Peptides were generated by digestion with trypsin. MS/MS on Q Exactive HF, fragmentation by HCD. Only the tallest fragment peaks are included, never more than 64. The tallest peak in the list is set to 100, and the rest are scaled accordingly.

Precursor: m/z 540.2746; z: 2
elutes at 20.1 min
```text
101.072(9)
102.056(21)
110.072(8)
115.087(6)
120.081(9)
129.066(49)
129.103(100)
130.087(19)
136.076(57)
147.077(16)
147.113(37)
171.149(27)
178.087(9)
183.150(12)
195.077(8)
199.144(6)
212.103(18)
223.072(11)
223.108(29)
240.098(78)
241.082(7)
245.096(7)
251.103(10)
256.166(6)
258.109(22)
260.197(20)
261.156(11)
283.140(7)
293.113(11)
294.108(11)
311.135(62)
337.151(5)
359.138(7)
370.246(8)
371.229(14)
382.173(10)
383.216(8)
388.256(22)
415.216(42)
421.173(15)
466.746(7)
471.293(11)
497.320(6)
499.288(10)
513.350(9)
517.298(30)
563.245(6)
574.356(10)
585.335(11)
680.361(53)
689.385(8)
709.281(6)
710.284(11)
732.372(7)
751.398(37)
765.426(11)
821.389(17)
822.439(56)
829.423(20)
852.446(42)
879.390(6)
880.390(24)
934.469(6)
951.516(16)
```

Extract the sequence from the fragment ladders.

The precursor is at m/z 540.2746, its charge is 2+, and its neutral mass is 1078.535 Da.

From a start of water plus a proton (19.018), the y ions read from the C-terminal end:
y1 147.113: +128.095 = K
y2 260.197: +113.084 = L/I
y3 388.256: +128.059 = Q
y4 517.298: +129.042 = E
y5 680.361: +163.063 = Y
y6 751.398: +71.037 = A
y7 822.439: +71.041 = A
Whole peptide (MH+) minus the last y ion: 257.10 = a gap that could be A + W, or C(+57.02) + P, or E + Q

b ions read from the N-terminal end; the starting point is a proton (1.007):
b2 258.109: +257.102 = a gap that could be A + W, or C(+57.02) + P, or E + Q
b? 563.245: +305.136 = unidentified residues

What the steps support is [257.102]AAYEQLK; they leave the rest open. Leu and Ile weigh the same, so both are written L.

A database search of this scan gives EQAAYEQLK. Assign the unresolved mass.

257.102 Da is EQ, whose residues add up to 257.101.
Peptide mass: 1078.529 Da (calculated).

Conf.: confident, 99%
Identified fragments: 101.072 (immonium Q), 102.056 (a1), 129.103 (y1-H2O), 130.087 (y1-NH3), 136.076 (immonium Y), 147.113 (y1), 240.098 (b2-H2O), 241.082 (b2-NH3), 258.109 (b2), 260.197 (y2), 293.113 (int. YE), 311.135 (b3-H2O), 370.246 (y3-H2O), 371.229 (y3-NH3), 382.173 (b4-H2O), 388.256 (y3), 421.173 (int. YEQ), 466.746 (y8-H2O²⁺), 499.288 (y4-H2O), 517.298 (y4), 563.245 (b5), 680.361 (y5), 751.398 (y6), 822.439 (y7)